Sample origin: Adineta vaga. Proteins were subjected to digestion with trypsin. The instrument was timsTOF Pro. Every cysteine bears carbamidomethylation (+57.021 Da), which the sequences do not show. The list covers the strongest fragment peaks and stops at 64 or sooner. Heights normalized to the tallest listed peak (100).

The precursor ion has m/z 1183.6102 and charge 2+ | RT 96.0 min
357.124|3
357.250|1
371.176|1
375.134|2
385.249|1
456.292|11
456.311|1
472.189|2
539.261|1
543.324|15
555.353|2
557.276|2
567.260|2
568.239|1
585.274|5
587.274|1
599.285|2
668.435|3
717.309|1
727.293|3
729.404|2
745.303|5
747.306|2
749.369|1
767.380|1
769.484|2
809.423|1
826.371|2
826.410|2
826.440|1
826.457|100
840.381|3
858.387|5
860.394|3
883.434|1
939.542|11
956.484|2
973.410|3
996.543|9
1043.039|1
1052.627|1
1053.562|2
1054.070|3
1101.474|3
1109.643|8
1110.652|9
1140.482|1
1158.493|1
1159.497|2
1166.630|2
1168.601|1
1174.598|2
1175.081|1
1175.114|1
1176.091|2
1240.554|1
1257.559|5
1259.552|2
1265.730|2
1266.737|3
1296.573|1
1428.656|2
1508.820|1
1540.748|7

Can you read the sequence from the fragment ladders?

The precursor m/z of 1183.6102 at charge 2+ translates to a neutral mass of 2365.206 Da.

The y series goes from the C-terminus, and its starting value is water plus a proton (19.018):
y? 456.292: +437.274 = residues left unassigned
y? 543.324: +87.032 = S
y? 729.404: +186.080 = W
y? 826.457: +97.053 = P
y? 939.542: +113.085 = L/I
y? 1052.627: +113.085 = L/I
y? 1109.643: +57.016 = G
y? 1265.730: +156.087 = perhaps R, or G + V (order unknown)
y? 1508.820: +243.090 = perhaps D + Q, or E + N, or G + W (order unknown)
From the final y ion to the whole peptide (MH+): 857.39 = residues left unassigned

b ladder (N-terminus first), start = proton (1.007):
b? 375.134: +374.127 = residues left unassigned
b? 472.189: +97.055 = P
b? 585.274: +113.085 = L/I
b? 745.303: +160.029 = C(+57.02)
b? 858.387: +113.084 = L/I
b? 973.410: +115.023 = D
b? 1101.474: +128.064 = Q
b? 1158.493: +57.019 = G
b? 1257.559: +99.066 = V
b? 1540.748: +283.189 = residues left unassigned

Result: (374.127 Da)PLCLDQGVGLLPWS(437.274 Da), incomplete where a mass is shown. Read L as L or I.

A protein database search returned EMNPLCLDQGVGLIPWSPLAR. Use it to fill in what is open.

Gap 374.127 -> EMN (374.126)
Gap 437.274 -> PLAR (437.275)
The peptide's calculated mass is 2365.192 Da.

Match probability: 99%
Assignments: y4 = 456.292 | y5 = 543.324 | y6 = 729.404 | y7 = 826.457 | y8 = 939.542 | y9 = 1052.627 | y10 = 1109.643 | y12 = 1265.730 | y14 = 1508.820 | y18 2+ = 996.543 | y19 2+ = 1053.562 | b3 = 375.134 | b4 = 472.189 | b5 = 585.274 | b6 = 745.303 | b7 = 858.387 | b8 = 973.410 | b9 = 1101.474 | b10 = 1158.493 | b11 = 1257.559 | b14 = 1540.748 | y7-NH3 = 809.423 | b3-H2O = 357.124 | b5-H2O = 567.260 | b5-NH3 = 568.239 | b6-H2O = 727.293 | b7-H2O = 840.381 | b10-H2O = 1140.482 | b12-H2O = 1296.573 | a5 = 557.276 | a6 = 717.309 | precursor-H2O 2+ = 1174.598 | precursor-NH3 2+ = 1175.081 | internal PLC = 371.176 | internal PLCLD = 599.285 | y19 2+ 13C = 1054.070 | y10 13C = 1110.652 | b10 13C = 1159.497